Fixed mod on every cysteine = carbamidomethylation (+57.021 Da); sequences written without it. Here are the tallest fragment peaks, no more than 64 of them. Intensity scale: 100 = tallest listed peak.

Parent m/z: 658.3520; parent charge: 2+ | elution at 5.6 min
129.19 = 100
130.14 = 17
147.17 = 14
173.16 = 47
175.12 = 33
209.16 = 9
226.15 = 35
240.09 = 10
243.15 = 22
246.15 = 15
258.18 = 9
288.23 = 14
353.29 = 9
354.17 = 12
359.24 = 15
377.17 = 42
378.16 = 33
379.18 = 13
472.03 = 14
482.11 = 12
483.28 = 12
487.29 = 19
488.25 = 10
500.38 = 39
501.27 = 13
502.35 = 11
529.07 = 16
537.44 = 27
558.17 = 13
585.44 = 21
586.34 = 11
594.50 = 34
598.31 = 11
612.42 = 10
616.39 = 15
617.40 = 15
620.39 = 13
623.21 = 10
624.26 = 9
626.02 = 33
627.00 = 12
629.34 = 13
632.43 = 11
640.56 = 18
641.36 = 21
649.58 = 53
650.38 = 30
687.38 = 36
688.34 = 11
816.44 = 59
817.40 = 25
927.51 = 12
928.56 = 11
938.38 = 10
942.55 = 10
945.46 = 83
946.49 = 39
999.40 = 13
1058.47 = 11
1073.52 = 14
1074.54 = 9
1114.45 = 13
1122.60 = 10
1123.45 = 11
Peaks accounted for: {"175.12": "y1 +R", "246.15": "y2 +A", "359.24": "y3 +L", "487.29": "y4 +K", "616.39": "y5 +E", "687.38": "y6 +A", "816.44": "y7 +E", "945.46": "y8 +E", "1073.52": "y9 +K", "537.44": "y9++", "594.50": "y10++ +N", "129.19": "b2 +GA", "243.15": "b3 +N", "500.38": "b5 +KE", "629.34": "b6 +E", "927.51": "y8-H2O", "226.15": "b3-NH3", "353.29": "b4-H2O", "354.17": "b4-NH3", "483.28": "b5-NH3", "649.58": "parent-H2O++", "501.27": "b5 M+1", "688.34": "y6 M+1", "817.40": "y7 M+1", "946.49": "y8 M+1", "1074.54": "y9 M+1"}
Potential peptides:
- GANKEEAEKLAR [secure, 99%]
PTMs: none | Formula: C54H94N18O20 | Monoisotopic mass: 1314.6892 Da | Mass error: +0.2 ppm | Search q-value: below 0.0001 | From protein: Glutamine transport ATP-binding protein GlnQ (glnQ, P10346) | Protein positions: 107-118 | Measured neutral mass: 1314.689 Da | Order not fixed by the main ion series: G1-A2

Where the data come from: The analysed material came from Escherichia coli. Sample conditions: material: cell pellet; medium: Mueller-Hinton II broth; time: overnight culture. Proteins were cut into peptides with trypsin. Fragment spectra were generated by HCD and measured on Orbitrap Fusion Lumos. Fragments were measured at unit resolution, so match them within 0.5 m/z.